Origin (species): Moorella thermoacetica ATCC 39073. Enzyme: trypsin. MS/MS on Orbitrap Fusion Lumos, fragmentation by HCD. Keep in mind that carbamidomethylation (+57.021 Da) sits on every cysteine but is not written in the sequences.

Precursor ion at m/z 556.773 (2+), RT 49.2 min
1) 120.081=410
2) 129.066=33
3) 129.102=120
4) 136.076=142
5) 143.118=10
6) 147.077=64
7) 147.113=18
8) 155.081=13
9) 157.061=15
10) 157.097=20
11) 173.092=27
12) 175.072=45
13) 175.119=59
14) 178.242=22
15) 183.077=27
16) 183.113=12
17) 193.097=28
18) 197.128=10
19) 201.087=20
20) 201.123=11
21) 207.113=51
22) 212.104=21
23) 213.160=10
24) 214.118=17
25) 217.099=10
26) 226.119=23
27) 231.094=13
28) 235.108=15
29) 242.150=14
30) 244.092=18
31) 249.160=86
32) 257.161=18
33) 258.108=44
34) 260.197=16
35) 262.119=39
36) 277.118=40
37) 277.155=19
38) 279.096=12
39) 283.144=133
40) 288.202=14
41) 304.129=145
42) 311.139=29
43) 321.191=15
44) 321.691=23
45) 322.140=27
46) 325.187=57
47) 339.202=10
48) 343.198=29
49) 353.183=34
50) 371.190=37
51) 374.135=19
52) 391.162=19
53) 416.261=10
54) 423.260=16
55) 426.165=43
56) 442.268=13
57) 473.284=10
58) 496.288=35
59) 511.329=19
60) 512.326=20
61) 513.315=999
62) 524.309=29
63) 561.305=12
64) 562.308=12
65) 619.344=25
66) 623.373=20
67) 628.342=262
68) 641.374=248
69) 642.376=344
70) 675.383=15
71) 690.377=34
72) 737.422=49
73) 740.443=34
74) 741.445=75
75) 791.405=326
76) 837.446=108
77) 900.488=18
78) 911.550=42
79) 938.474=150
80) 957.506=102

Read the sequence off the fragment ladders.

With m/z 556.773 and charge 2+, the precursor has a neutral mass of 1111.531 Da.

y series, read from the C-terminus, beginning at water plus a proton (19.018):
y1 175.119: +156.101 = R
y2 288.202: +113.083 = L/I
y3 416.261: +128.059 = Q
y4 513.315: +97.054 = P
y5 628.342: +115.027 = D
y6 791.405: +163.063 = Y
y7 938.474: +147.069 = F
Last y ion to MH+: 174.06 = possibly S + S

We read the b series from the N-terminus, starting from a proton (1.007):
b2 175.072: +174.065 = possibly S + S
b3 322.140: +147.068 = F

So far the sequence reads <gap 174.065>FYDPQLR, with masses in place of the unread parts. L = Leu or Ile.

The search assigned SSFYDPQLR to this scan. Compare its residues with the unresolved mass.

The gap of 174.065 is SS, calculated 174.064.
The peptide's calculated mass is 1111.530 Da.

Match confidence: high, 99%
Explained peaks:
- imm F, 120.081
- imm Y, 136.076
- a2, 147.077
- b2-H2O, 157.061
- b2, 175.072
- y1, 175.119
- internal SF-CO, 207.113
- internal SF-H2O, 217.099
- internal PQ, 226.119
- internal SF, 235.108
- internal QL, 242.150
- y4²⁺, 257.161
- internal YD, 279.096
- internal FY-CO, 283.144
- y2, 288.202
- b3-H2O, 304.129
- internal FY, 311.139
- b3, 322.140
- internal PQL, 339.202
- y3, 416.261
- internal FYD, 426.165
- y4-NH3, 496.288
- y4, 513.315
- y5, 628.342
- y6, 791.405
- y7, 938.474